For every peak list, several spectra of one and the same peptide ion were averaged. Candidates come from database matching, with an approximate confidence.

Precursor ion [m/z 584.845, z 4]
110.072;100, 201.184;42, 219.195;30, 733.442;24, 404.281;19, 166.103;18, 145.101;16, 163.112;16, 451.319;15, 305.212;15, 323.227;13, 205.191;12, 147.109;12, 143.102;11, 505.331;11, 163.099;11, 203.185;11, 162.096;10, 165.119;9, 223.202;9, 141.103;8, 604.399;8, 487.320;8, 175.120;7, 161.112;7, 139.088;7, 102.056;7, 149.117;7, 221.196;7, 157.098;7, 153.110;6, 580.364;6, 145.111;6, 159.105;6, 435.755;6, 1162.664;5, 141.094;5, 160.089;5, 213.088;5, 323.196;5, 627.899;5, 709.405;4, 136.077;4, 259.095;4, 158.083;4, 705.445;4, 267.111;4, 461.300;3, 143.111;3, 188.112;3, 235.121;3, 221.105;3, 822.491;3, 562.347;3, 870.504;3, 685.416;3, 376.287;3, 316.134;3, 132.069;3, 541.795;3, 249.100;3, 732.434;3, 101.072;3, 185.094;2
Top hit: (+304.21)-VTVEHPDK(+304.21)LEEK(+304.21) (confidence 0.99)
Formula: C83[13C]21H174N25[15N]3O31; Taxon: Escherichia coli; Stretches of unproven order: none
Fragment matches:
102.06,immonium E
110.07,immonium H
305.21,whole tag
376.29,a1
404.28,b1
435.76,b5 2+
451.32,y1
487.32,b2-H2O
505.33,b2
541.80,b7 2+
562.35,y2-H2O
580.36,y2
604.40,b3
627.90,y5 2+
685.42,y6 2+
705.45,a4
709.41,y3
733.44,b4
822.49,y4
870.50,b5

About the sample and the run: Organism: Escherichia coli. Precursor fragmentation: HCD.